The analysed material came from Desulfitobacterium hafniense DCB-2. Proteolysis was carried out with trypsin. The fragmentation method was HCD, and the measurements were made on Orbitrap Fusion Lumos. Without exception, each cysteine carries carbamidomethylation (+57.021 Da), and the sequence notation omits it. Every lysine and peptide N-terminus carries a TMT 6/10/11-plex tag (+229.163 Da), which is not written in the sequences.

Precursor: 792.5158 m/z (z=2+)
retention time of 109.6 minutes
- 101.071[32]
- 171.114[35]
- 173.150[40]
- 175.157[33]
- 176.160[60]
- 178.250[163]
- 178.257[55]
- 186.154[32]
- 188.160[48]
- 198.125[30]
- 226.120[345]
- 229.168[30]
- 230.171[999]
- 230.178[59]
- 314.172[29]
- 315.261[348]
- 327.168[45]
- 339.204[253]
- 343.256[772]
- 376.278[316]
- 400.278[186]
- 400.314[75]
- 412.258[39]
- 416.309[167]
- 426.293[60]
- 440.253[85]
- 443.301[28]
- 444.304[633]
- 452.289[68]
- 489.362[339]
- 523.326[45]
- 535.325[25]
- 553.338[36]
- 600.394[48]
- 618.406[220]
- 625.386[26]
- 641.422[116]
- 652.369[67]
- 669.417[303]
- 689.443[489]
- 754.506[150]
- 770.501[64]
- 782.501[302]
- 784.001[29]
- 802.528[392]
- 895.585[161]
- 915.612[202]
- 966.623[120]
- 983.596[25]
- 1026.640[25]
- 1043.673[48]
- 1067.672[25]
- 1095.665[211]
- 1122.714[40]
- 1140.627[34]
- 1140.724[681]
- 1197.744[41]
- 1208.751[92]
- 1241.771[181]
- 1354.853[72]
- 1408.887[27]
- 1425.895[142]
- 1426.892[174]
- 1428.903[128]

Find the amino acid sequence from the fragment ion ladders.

From precursor m/z 792.5158 and charge 2+, the neutral mass comes to 1583.017 Da.

Stepping through the y ions from the C-terminus, beginning from water plus a proton (19.018):
y1 376.278: +357.260 = K(+229.16)
y2 489.362: +113.084 = L/I
y3 618.406: +129.044 = E
y4 689.443: +71.037 = A
y5 802.528: +113.085 = L/I
y6 915.612: +113.084 = L/I
y7 1043.673: +128.061 = Q
y8 1140.724: +97.051 = P
y9 1241.771: +101.047 = T
Subtract the last y ion from the whole peptide (MH+): 342.25 = L/I with the terminal +229.16

b-ion ladder, read starting at the N-terminus, from a single proton (1.007):
b1 343.256: +342.249 = L/I with the terminal +229.16
b2 444.304: +101.048 = T
b4 669.417: +225.113 = maybe P + Q; order not shown
b5 782.501: +113.084 = L/I
b6 895.585: +113.084 = L/I
b7 966.623: +71.038 = A
b8 1095.665: +129.042 = E
b9 1208.751: +113.086 = L/I
(MH+ - H2O) less the final b ion: 357.26 = K(+229.16)

The matched peptide reads LTPQIIAELK and has a calculated mass of 1583.006 Da. These steps cannot tell L from I.

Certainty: very high, 99%
Peak identities: 101.071 [imm. Q], 198.125 [int(PQ-CO)], 226.120 [int(PQ)], 230.171 [whole tag], 314.172 [int(IAE)], 315.261 [a1], 327.168 [int(TPQ)], 339.204 [int(PQI)], 343.256 [b1], 376.278 [y1], 416.309 [a2], 426.293 [b2-H2O], 440.253 [int(TPQI)], 444.304 [b2], 452.289 [int(PQII)], 489.362 [y2], 523.326 [int(PQIIA)], 600.394 [y3-H2O], 618.406 [y3], 641.422 [a4], 652.369 [int(PQIIAE)], 669.417 [b4], 689.443 [y4], 754.506 [a5], 782.501 [b5], 784.001 [prec-NH3++], 802.528 [y5], 895.585 [b6], 915.612 [y6], 966.623 [b7], 1026.640 [y7-NH3], 1043.673 [y7], 1067.672 [a8], 1095.665 [b8], 1122.714 [y8-H2O], 1140.724 [y8], 1208.751 [b9], 1241.771 [y9]